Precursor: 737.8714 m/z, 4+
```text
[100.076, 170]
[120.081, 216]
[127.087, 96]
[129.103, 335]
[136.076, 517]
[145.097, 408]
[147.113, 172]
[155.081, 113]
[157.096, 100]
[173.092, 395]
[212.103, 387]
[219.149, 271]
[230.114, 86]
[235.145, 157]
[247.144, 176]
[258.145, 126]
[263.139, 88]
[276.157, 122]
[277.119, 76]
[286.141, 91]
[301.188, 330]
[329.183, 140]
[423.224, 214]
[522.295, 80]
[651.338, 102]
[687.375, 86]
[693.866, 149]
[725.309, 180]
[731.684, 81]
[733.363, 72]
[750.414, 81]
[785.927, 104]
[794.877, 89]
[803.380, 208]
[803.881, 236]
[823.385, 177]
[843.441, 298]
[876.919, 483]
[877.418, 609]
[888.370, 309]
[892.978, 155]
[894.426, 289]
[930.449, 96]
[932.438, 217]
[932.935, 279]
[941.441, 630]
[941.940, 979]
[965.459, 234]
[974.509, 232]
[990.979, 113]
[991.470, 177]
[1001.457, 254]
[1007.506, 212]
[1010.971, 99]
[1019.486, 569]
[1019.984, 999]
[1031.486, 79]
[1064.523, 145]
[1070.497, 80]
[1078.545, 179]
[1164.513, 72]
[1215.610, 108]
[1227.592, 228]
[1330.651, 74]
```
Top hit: MHGLGNDYIYVDAISQKIENPNEISK 90%
Molecular formula: C129H202N34O43S
Error: +6.1 ppm
Cleavages seen: 11 of 25
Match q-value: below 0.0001
Taxon: Methanococcus maripaludis
Residues the ladder does not order: M1-D7, S15-I18, E19-N20, P21-S25
Marked peaks:
ion	m/z
y1-H2O	129.10
immonium Y	136.08
y1	147.11
y6	687.38
y12++	693.87
b7	725.31
prec-H2O++++	733.36
y13++	750.41
y14++	785.93
y15++	843.44
b8	888.37
y16++	892.98
y8	930.45
y17++	974.51
b9	1001.46
b10	1164.51
Another precursor seems to contribute: ATGVEFEFNHALAGDEVFEK (3+), giving b2 173.09, b3 230.11, y2 276.16, b4 329.18, y3 423.22, y4 522.30, y5 651.34, y7 823.39, y8 894.43, y9 1007.51, y10 1078.55, y11 1215.61

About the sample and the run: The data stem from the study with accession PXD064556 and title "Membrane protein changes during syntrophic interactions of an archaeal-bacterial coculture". Organisms in this study: Nitratidesulfovibrio vulgaris str. Hildenborough and Methanococcus maripaludis S2. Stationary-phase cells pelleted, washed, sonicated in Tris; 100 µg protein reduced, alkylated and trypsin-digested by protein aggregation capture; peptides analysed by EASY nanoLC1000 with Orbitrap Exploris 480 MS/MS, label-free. Experimental condition: treatment: monoculture; material: whole cells; medium: CCMA medium, anaerobic, 37 °C; time: stationary phase. The peptides come from proteins digested with trypsin. Spectra from Orbitrap Exploris 480, fragmentation method HCD.